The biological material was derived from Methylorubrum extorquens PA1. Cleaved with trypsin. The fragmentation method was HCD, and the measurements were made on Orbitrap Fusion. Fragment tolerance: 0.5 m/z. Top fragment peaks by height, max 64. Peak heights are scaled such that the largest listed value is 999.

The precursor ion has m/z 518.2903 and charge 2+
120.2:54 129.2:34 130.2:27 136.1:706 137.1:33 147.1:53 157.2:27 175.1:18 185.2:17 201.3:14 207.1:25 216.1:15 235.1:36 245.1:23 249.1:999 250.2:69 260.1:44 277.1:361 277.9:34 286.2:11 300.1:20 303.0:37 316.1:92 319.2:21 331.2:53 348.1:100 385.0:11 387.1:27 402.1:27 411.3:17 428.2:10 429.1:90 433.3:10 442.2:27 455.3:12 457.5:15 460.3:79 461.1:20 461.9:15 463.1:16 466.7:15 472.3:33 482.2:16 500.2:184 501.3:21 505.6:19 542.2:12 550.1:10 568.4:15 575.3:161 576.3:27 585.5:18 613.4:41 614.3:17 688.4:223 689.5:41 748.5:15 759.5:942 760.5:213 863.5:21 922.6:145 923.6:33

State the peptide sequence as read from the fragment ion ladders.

A precursor at m/z 518.2903 with charge 2+ means a neutral mass of 1034.566 Da.

y ladder, starting at 19.018 for water plus a proton, read from the C-terminus:
y1 147.1: +128.1 = K/Q
y3 331.2: +184.1 = a gap that fits A + L/I, or P + S (order open)
y4 460.3: +129.1 = E
y5 575.3: +115.0 = D
y6 688.4: +113.1 = L/I
y7 759.5: +71.1 = A
y8 922.6: +163.1 = Y
Spacing between the final y ion and MH+: 113.0 = L/I

Starting from a proton (1.007), the b series reads from the N-terminus:
b2 277.1: +276.1 = a gap that fits E + F, or E + M(+15.99), or L/I + Y (order open)
b3 348.1: +71.0 = A
b5 576.3: +228.2 = a gap that fits D + L/I, or E + V, or M + P, or N + N (order open)

The steps fix LYALDE{184.1}(K/Q), where a mass stands for residues that they leave open. I and L are not distinguished.

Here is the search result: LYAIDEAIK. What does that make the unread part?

184.1 = AI (calculated 184.121)
Its calculated mass is 1034.565 Da, and the precursor gives 1034.566.

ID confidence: 99%
Annotation:
y1-H2O 129.2
immonium Y 136.1
y1 147.1
a2 249.1
b2 277.1
y3 331.2
b3 348.1
y4-H2O 442.2
y4 460.3
y5 575.3
b5 576.3
y6 688.4
y6 iso1 689.5
y7 759.5
y7 iso1 760.5
y8 922.6
y8 iso1 923.6